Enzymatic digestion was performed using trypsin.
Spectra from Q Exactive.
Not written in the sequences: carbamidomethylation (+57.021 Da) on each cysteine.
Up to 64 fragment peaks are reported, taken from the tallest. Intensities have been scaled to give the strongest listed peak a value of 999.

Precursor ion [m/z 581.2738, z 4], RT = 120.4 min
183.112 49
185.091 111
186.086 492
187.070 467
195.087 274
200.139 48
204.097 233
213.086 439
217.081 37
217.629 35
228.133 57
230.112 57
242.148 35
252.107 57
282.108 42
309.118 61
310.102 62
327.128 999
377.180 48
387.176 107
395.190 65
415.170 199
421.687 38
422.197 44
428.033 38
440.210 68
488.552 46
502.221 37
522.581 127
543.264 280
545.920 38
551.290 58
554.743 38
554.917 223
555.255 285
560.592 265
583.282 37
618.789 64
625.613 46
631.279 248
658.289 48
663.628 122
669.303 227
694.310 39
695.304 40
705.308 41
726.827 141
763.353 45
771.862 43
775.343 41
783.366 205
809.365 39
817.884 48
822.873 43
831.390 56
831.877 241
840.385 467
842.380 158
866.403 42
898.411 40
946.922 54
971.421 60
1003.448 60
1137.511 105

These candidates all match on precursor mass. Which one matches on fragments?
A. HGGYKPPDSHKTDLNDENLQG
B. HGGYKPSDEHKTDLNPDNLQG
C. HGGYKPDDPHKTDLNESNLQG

B
b and y ions matched to peaks: 8 for A, 18 for B and 8 for C.

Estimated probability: 99%
Peak identities: 204.097 y2+, 195.087 b2+, 252.107 b3+, 415.170 b4+, 543.264 b5+, 842.380 b8+, 421.687 b8++, 971.421 b9+, 554.743 b10++, 618.789 b11++, 669.303 b12++, 726.827 b13++, 783.366 b14++, 522.581 b14+++, 840.385 b15++, 560.592 b15+++, 631.279 b17+++, 1003.448 b18++, 186.086 y2-H2O+, 187.070 y2-NH3+, 831.390 b15-H2O++, 831.877 b15-NH3++, 387.176 a4+, 185.091 int. PS, 200.139 int. LN-CO, 213.086 int. PD, 217.081 int. TD, 228.133 int. LN, 242.148 int. LQ, 327.128 int. NPD, 440.210 int. DLNP, 694.310 int. PSDEHK